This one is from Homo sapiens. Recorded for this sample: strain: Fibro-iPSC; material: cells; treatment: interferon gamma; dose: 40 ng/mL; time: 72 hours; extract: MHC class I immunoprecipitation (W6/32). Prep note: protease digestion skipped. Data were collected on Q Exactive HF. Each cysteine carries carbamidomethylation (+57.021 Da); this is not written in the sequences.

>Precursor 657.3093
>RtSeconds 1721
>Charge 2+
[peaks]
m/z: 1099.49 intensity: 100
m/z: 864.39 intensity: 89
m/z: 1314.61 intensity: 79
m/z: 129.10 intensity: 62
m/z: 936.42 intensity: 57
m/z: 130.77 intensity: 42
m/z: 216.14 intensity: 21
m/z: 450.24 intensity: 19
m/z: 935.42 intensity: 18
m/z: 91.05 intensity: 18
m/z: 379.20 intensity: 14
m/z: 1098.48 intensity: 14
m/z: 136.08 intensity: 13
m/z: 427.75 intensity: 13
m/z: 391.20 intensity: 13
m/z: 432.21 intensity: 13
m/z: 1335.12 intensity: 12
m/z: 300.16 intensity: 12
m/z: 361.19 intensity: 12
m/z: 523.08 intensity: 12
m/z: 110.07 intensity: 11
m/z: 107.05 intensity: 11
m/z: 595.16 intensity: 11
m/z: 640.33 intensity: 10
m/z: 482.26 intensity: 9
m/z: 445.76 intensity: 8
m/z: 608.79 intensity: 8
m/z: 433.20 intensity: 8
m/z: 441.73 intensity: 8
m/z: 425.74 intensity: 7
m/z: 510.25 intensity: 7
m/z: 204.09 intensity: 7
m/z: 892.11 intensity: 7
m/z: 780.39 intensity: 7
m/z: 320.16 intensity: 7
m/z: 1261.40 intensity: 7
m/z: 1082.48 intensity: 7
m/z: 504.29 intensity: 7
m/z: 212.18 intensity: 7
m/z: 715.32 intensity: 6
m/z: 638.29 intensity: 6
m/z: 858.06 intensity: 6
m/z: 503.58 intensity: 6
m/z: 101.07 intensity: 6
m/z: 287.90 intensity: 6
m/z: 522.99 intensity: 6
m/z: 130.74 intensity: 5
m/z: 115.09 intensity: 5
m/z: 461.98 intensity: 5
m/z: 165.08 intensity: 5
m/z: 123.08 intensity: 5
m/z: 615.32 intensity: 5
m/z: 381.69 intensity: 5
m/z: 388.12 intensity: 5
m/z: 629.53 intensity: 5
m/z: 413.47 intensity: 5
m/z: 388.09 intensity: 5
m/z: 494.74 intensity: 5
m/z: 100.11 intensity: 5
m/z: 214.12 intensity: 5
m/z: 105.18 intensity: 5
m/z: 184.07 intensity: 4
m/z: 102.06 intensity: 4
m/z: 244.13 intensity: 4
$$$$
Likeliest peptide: SKYAPEEGNRY
Confidence: 0.90
Modified residues: none
Formula: C57H84N16O20
Mass error: -0.6 ppm
Bond coverage: 4 of 10
Source protein: E3 ubiquitin-protein ligase UHRF2 (UHRF2, Q96PU4)
Peak assignments:
- immonium E, 102.06
- immonium Y, 136.08
- b2, 216.14
- b3-H2O, 361.19
- b3, 379.20
- b4, 450.24
- y5, 638.29
- y7, 864.39
- y8, 935.42
- y9, 1098.48